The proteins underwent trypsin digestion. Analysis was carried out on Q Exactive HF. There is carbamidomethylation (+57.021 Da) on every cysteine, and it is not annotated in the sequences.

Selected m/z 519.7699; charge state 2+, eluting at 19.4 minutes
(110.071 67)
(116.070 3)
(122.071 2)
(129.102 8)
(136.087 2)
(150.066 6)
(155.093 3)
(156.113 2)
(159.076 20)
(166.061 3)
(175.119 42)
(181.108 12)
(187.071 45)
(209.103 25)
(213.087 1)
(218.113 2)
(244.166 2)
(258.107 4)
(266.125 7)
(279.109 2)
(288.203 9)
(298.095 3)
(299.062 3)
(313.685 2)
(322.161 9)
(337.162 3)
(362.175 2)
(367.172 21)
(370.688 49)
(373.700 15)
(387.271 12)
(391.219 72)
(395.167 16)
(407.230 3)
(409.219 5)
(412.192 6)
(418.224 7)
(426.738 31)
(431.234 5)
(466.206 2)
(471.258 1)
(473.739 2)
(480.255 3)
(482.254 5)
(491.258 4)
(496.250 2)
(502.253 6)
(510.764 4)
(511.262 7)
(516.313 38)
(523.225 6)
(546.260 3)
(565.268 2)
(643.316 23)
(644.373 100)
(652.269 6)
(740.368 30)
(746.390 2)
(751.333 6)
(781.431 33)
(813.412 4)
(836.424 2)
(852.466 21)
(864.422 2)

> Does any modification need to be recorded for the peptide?
The answer is no.

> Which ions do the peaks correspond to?
644.373 y5; 391.219 y6(2+); 110.071 immonium H; 187.071 b2; 175.119 y1; 516.313 y4; 781.431 y6; 426.738 y7(2+); 209.103 internal AH; 367.172 a4; 852.466 y7; 159.076 a2; 395.167 b4; 181.108 internal AH-CO; 387.271 y3; 288.203 y2; 266.125 internal HQ; 511.262 precursor-NH3(2+); 418.224 y7-NH3(2+); 652.269 b6; 751.333 b7; 523.225 b5; 482.254 y8-H2O(2+); 258.107 b3; 491.258 y8(2+); 510.764 precursor-H2O(2+); 337.162 internal AHQ; 864.422 b8; 466.206 internal EAHQ; 313.685 y5-H2O(2+); 836.424 a8

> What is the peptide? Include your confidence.
* GEAHQEVLR (secure)
Probably mixed in: EGIPPDQQR/2 at m/z 520.26, with 431.234 y3; 546.260 y4; 643.316 y5; 740.368 y6